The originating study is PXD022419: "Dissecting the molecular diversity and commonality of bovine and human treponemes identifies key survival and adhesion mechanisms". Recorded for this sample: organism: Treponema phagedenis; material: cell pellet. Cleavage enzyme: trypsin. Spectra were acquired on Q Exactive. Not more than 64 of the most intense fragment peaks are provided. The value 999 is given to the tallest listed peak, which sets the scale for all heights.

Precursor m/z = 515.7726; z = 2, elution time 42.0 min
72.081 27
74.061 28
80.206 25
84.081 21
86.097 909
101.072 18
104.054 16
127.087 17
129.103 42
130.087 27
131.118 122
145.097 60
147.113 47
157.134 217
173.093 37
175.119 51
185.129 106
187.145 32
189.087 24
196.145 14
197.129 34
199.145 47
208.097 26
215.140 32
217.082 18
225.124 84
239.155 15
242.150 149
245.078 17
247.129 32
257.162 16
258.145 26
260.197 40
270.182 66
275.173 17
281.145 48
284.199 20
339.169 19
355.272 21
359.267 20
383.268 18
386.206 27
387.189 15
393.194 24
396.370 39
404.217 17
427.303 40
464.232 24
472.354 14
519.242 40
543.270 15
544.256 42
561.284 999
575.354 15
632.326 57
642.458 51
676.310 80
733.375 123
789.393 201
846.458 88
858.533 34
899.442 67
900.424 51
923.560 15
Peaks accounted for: y_1 +R (175.12), y_3 +SM (393.19), y_4 +A (464.23), y_5 +P (561.28), y_5(2+) (281.15), y_6 +D (676.31), y_7 +L (789.39), b_2 +IQ (242.15), y_5-18 (543.27), y_5-17 (544.26), y_8-18 (899.44), y_8-17 (900.42), b_2-17 (225.12), imm. L/I (86.10), imm. Q (101.07), imm. M (104.05)
Best hit: IQLDPASMR [near certain]
Mods: none; Formula: C43H75N13O14S; Calculated monoisotopic mass: 1029.5277 Da; Precursor mass error: +2.8 ppm; Intensity explained: 59%; Source protein: PilZ domain-containing protein (FUT82_13145, A0A0B7GVR4)
Looks chimeric with: ALLTLDEQK, charge 2, m/z 515.79; its peaks: y_1 (147.11), b_2 (185.13), y_2 (275.17), y_3 (404.22), y_4 (519.24), y_5 (632.33), y_6 (733.38), y_7 (846.46)